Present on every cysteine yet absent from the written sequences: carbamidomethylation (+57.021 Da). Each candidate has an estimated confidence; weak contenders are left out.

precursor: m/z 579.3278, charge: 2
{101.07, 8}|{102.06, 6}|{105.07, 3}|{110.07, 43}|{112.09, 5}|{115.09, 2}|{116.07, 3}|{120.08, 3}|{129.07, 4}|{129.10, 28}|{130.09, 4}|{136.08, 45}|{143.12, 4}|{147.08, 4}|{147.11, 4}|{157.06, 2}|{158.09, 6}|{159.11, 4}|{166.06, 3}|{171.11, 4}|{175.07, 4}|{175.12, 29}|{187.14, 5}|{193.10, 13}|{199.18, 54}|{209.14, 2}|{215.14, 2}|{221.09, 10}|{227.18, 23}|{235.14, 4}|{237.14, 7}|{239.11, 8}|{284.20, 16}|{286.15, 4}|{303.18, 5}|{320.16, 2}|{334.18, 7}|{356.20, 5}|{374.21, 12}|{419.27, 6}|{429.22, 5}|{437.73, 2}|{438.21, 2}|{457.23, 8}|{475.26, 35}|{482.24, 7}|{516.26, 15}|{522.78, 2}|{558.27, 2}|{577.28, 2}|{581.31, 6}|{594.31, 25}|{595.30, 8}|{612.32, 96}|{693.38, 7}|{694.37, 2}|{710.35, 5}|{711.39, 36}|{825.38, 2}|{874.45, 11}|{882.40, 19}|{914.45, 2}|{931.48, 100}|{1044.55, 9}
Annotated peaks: 101.07 (Imm-Q); 110.07 (Imm-H); 112.09 (Imm-R-NH3); 136.08 (Imm-Y); 143.12 (int LG-CO); 158.09 (y1-NH3); 171.11 (int LG); 175.12 (y1); 193.10 (int GY-CO); 199.18 (a2); 209.14 (int VH-CO); 221.09 (int GY); 227.18 (b2); 237.14 (int VH); 239.11 (int HT); 284.20 (b3); 286.15 (y2-NH3); 303.18 (y2); 320.16 (int GYV); 334.18 (int LGY); 356.20 (y6 2+); 374.21 (y3); 437.73 (y7 2+); 438.21 (int HTAQ); 475.26 (y4); 522.78 (y9 2+); 594.31 (y5-H2O); 595.30 (y5-NH3); 612.32 (y5); 693.38 (y6-H2O); 694.37 (y6-NH3); 711.39 (y6); 874.45 (y7); 914.45 (y8-NH3); 931.48 (y8); 1044.55 (y9)
Likeliest peptide: LLGYVHTAQR
Posterior probability: 99%
Elemental formula: C52H84N16O14; Theoretical neutral mass: 1156.6353 Da; Error: +5.0 ppm; Cleavages seen: 9 of 9; From protein: 5'-Nucleotidase C-terminal domain-containing protein (HMPREF9195_01411, A0AA87NRB0); Residues: 79-88; Residues the ladder does not order: none

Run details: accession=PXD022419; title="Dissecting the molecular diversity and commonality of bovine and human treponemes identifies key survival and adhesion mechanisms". Proteolysis was carried out with trypsin. The mass spectrometer was Q Exactive.